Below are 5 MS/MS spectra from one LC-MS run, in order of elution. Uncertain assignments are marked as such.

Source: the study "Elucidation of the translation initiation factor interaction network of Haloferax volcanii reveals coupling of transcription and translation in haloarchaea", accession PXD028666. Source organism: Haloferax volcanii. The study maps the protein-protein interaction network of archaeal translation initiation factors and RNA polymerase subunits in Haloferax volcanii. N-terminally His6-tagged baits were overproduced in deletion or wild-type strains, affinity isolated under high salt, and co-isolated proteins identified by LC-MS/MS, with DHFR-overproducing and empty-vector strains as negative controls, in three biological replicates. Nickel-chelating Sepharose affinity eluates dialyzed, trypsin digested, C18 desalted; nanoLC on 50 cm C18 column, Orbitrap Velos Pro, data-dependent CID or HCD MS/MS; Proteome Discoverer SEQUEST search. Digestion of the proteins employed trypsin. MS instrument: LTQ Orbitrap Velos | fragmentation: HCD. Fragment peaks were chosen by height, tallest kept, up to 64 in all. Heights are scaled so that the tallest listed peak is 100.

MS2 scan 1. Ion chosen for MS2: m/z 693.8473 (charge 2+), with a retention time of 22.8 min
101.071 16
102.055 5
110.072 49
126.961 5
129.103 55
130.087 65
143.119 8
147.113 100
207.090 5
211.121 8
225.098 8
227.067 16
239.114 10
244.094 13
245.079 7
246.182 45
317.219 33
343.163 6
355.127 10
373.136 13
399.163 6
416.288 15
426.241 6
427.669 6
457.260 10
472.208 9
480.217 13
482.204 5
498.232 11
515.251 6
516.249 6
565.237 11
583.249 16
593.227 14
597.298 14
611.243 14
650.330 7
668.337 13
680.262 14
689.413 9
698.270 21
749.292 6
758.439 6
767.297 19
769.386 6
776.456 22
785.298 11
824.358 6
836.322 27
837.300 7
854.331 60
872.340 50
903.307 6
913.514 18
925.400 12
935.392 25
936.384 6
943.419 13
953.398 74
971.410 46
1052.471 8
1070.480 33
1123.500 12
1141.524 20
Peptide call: not identified

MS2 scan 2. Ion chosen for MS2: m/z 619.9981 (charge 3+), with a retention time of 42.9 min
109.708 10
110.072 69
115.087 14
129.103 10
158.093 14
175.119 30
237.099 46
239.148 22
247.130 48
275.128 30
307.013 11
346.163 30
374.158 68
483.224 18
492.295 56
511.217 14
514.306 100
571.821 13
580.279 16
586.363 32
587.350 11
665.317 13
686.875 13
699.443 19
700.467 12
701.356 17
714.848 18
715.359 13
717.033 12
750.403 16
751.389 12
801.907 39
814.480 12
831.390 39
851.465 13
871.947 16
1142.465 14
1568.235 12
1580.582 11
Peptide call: VRTETEDGRDLGVVVGR
Posterior probability: 0.99
Not ruled out: -
Monoisotopic mass: 1856.9704 Da
Order not shown by the fragments: V1-R2, T5-E6, G8-R9, V14-G16
Marked peaks:
y10++ 514.306
y15++ 801.907
b7 831.390
y6 586.363
y1 175.119
b2-NH3 239.148
y7 699.443
b13++ 714.848
b10++ 580.279
y1-NH3 158.093
y11++ 571.821
y13++ 686.875
b12++ 665.317
b13++ 13C 715.359
y8 814.480
y14++ 751.389

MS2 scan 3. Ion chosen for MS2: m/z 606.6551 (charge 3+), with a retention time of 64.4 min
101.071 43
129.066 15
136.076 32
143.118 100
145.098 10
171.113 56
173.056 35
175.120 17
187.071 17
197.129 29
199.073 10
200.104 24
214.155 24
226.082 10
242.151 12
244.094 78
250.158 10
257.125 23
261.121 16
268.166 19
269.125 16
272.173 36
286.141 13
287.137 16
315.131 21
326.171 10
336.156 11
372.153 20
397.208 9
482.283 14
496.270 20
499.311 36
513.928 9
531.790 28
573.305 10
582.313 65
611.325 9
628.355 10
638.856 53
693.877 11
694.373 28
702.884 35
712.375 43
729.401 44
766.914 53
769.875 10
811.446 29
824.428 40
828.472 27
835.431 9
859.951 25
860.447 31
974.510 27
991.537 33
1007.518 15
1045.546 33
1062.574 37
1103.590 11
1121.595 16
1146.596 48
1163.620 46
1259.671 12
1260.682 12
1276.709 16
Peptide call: unassigned

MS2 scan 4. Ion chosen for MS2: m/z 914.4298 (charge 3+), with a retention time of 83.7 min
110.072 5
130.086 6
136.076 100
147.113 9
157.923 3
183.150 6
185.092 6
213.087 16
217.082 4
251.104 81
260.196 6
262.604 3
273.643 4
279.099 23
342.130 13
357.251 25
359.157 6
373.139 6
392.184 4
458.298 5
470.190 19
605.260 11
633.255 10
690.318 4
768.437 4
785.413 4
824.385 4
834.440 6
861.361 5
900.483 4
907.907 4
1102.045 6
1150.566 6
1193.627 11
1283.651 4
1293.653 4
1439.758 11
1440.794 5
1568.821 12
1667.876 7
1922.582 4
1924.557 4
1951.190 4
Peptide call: DYYPDEQYVEFVHRPESETPLK
Posterior probability: 0.99
Not ruled out: -
Monoisotopic mass: 2740.2657 Da
Taxon: Haloferax volcanii
Order not shown by the fragments: D1-Y2, D5-Y8, F11-V12, H13-R14, P15-E18
Marked peaks:
imm Y 136.076
a2 251.104
y3 357.251
b2 279.099
int PDEQ 470.190
int PD 213.087
int PDE 342.130
y13 1568.821
y10 1193.627
y12 1439.758
int PDEQY 633.255
y1 147.113
y14 1667.876
int DEQ 373.139
y2 260.196
y1-NH3 130.086
int PD-CO 185.092
y19++ 1150.566
y14++ 834.440
y18++ 1102.045
y4 458.298
imm H 110.072
int ES 217.082
int YVE 392.184
y8 900.483
y7-H2O 785.413

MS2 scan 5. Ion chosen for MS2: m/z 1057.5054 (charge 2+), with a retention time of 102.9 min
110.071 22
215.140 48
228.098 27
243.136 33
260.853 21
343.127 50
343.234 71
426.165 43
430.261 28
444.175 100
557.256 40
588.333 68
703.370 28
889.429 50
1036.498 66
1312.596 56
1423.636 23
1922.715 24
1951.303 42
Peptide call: DTSGTIVQFEFGEDGTSPVK
Posterior probability: 0.90
Not ruled out: -
Monoisotopic mass: 2112.9851 Da
Taxon: Haloferax volcanii
Order not shown by the fragments: D1-Q8, F9-E10, G12-E13, G15-T16, P18-K20
Marked peaks:
b5-H2O 444.175
y3 343.234
y6 588.333
y10 1036.498
y12 1312.596
b4-H2O 343.127
y9 889.429
int TI 215.140
b6-H2O 557.256
y7 703.370
y4 430.261
y13-NH3 1423.636